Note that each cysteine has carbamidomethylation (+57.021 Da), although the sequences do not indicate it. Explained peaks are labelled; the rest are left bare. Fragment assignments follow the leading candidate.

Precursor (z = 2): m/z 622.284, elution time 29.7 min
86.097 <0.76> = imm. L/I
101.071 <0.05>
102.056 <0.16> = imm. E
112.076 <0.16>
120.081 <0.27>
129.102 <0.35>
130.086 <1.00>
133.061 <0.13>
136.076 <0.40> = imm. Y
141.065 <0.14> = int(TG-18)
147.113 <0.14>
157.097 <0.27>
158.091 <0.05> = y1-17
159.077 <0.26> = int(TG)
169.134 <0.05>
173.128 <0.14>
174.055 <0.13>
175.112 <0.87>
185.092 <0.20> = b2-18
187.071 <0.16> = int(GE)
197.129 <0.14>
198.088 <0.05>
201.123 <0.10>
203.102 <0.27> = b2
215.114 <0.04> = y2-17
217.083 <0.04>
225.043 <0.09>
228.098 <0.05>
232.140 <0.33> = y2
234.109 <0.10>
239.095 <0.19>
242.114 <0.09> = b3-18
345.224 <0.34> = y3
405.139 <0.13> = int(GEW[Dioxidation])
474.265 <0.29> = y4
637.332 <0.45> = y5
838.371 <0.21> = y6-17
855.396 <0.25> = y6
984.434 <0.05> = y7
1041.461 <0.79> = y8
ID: TTGEW[Dioxidation]YEIGR (90%)
Modified residues: dioxidation on W5
Formula: C54H78N14O20
Calculated mass: 1242.5517 Da
Intensity explained: 55%
Cleavages seen: 7 of 9
Neutral mass: 1242.553 Da
Order not fixed by the main ion series: G9-R10

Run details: enzyme=trypsin. Acquisition instrument: Q Exactive.